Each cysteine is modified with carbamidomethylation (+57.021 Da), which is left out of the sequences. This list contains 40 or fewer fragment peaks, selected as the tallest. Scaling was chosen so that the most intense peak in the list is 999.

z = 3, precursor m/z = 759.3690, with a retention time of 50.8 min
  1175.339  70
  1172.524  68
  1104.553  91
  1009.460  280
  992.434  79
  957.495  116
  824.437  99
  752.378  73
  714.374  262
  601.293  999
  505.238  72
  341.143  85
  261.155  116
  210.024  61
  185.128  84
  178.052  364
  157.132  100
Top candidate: QHPELFQEYFGSVIPAGDNK [fairly high]
Modifications: none
Mass error: -2.5 ppm
Share of listed intensity explained: 74%
Cleavages seen: 7 of 19
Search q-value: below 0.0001
Neutral mass: 2275.085 Da
Order taken from the database: Q1-F6, Q7-E8, G11-V13, P15-D18, N19-K20
Ions assigned: {"y2": 261.155, "internal-PAGD": 341.143, "b8++": 505.238, "y6": 601.293, "y7": 714.374, "b6": 752.378, "y10": 957.495, "b8-NH3": 992.434, "b8": 1009.460, "y11": 1104.553, "b9": 1172.524}

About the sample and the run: The sample material stems from Amycolatopsis mediterranei S699. Recorded for this sample: material: cells. The protein sample was treated with trypsin for digestion. The instrument in this experiment was Q Exactive.